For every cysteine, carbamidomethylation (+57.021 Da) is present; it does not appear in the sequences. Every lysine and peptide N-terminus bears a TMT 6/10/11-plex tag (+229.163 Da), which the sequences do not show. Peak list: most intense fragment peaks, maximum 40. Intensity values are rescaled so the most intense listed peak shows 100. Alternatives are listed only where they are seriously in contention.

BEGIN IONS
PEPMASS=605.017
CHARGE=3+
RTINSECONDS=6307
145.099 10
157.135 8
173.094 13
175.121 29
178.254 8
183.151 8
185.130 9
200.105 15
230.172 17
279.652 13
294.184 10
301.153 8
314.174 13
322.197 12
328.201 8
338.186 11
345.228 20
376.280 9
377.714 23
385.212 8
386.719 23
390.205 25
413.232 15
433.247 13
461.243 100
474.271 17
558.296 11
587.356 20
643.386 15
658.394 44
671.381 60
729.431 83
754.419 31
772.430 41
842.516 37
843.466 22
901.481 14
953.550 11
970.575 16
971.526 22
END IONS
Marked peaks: 175.121 y1 +R | 345.228 y3 +AV | 474.271 y4 +E | 587.356 y5 +L | 294.184 y5(2+) | 658.394 y6 +A | 729.431 y7 +A | 842.516 y8 +L | 970.575 y9 +Q | 390.205 b1 +C | 461.243 b2 +A | 558.296 b3 +P | 671.381 b4 +I | 772.430 b5 +T | 843.466 b6 +A | 971.526 b7 +Q | 328.201 y3-NH3 | 953.550 y9-NH3 | 754.419 b5-H2O | 433.247 a2 | 643.386 a4 | 145.099 internal-TA-CO | 157.135 internal-LA-CO | 173.094 internal-TA | 185.130 internal-LA | 200.105 internal-AQ | 301.153 internal-TAQ | 314.174 internal-ALE | 385.212 internal-AALE | 230.172 tag ion
Proposed peptides:
- CAPITAQLAALEAVR, very strong
Modified residues: only the fixed ones | Molecular formula: C76[13C]4H138N21[15N]O23S | From protein: Aminotransferase (Dhaf_2403, B8FTJ7) | Species: Desulfitobacterium hafniense | Observed mass: 1812.029 Da | Cleavage: one end was not made by the enzyme | Residues the ladder does not order: A13-V14

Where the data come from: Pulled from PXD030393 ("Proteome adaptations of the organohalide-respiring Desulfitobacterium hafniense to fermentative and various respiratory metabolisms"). organism=Desulfitobacterium hafniense DCB-2. Sample details: strain: DCB-2; material: cells; extract: OFF-Gel peptide fraction; fraction: 07. The proteins had been digested by trypsin. Spectra were recorded on Orbitrap Fusion Lumos using HCD fragmentation.